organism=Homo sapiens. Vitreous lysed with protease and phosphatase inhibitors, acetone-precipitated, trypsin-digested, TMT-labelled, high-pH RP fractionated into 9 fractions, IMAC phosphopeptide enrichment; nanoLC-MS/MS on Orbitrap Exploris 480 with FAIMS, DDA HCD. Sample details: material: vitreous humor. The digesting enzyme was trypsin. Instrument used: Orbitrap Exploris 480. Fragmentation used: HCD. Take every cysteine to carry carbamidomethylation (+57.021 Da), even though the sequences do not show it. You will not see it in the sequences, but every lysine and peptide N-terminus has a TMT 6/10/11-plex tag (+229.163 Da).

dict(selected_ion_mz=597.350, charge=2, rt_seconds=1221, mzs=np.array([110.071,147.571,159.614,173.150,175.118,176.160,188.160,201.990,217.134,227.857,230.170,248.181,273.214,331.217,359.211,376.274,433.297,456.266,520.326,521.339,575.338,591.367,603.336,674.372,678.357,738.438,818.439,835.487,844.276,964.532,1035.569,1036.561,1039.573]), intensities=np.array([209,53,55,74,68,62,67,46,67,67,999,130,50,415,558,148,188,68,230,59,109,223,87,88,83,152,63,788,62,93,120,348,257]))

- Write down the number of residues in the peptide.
  Peptide length = 7 residues.

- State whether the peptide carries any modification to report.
  No reportable modification.

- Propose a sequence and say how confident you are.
  EPFASGK
Certainty: 0.99
Other possibilities: none in contention

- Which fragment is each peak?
  376.27  y1
433.30  y2
520.33  y3
591.37  y4
738.44  y5
835.49  y6
359.21  b1
456.27  b2
603.34  b3
674.37  b4
818.44  b6
331.22  a1
575.34  a3
230.17  cleaved tag

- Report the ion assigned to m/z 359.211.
  Assignment for m/z 359.211: b1, i.e. the first residue (E), charge 1+.